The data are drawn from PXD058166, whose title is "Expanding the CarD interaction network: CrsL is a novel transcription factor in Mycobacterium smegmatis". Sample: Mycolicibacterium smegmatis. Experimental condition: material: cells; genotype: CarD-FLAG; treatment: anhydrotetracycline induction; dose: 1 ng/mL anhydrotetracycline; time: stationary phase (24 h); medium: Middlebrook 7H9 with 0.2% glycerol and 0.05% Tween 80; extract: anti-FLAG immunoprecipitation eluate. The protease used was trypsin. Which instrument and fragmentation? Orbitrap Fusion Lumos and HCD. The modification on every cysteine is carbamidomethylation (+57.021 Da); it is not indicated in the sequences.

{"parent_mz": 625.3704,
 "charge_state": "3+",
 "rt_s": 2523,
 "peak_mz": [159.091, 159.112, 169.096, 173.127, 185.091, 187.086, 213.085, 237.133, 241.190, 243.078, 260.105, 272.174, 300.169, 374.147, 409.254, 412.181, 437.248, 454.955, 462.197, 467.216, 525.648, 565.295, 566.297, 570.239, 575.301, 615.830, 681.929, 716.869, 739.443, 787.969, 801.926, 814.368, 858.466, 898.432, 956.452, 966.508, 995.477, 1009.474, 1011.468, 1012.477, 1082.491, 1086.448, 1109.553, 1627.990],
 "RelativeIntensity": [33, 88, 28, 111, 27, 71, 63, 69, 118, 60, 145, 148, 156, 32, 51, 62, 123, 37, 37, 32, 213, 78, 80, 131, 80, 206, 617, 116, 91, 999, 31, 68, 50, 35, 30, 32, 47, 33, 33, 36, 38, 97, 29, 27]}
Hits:
1) LWPDLPVRPVKGEVLR (uncertain)
Assigned peaks:
159.091,W immonium
185.091,int PD-CO
213.085,int PD
272.174,a2
300.169,b2
525.648,y14(3+)
681.929,y12(2+)
739.443,y13(2+)
787.969,y14(2+)